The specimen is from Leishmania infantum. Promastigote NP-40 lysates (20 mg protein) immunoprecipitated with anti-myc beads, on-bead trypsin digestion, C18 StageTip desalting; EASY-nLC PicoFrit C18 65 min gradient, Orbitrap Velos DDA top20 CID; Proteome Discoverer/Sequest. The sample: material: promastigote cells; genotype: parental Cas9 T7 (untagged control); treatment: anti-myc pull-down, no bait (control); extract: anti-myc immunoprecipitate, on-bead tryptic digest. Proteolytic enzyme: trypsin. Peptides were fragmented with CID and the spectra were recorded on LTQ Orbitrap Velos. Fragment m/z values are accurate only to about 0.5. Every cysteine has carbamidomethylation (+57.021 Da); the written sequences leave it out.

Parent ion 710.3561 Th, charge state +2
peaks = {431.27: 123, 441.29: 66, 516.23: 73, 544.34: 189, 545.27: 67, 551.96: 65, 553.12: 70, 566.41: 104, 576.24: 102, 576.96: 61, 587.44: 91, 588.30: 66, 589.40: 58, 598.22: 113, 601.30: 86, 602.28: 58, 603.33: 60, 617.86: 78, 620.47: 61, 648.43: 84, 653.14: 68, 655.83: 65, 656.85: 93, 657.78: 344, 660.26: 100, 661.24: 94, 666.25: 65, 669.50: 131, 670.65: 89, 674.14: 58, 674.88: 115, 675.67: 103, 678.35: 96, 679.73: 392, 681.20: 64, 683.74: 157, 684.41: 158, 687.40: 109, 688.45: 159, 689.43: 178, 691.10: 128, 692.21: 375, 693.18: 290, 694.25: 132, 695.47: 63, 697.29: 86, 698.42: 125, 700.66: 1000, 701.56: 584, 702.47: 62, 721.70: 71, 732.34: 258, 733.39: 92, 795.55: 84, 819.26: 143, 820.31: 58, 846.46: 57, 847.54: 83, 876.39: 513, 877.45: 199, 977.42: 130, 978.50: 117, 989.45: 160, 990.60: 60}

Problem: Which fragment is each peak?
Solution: y_6 732.34, y_7 +S 819.26, y_8 +G 876.39, y_9 +L 989.45, y_10++ +L 551.96, y_11++ +A 587.44, b_4 431.27, b_5 +L 544.34, b_6 +G 601.30, b_7 +S 688.45, b_5 M+1 545.27, y_6 M+1 733.39, y_7 M+1 820.31, y_8 M+1 877.45, y_9 M+1 990.60

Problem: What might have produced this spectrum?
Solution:
#1 FVALLGSPNADCR - 0.99

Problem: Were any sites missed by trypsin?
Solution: There are none.

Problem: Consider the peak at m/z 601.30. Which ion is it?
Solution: The peak at m/z 601.30 belongs to b_6, i.e. the first 6 residues (FVALLG), charge 1+.

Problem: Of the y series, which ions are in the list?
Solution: y6, y7, y8, y9, y10 and y11.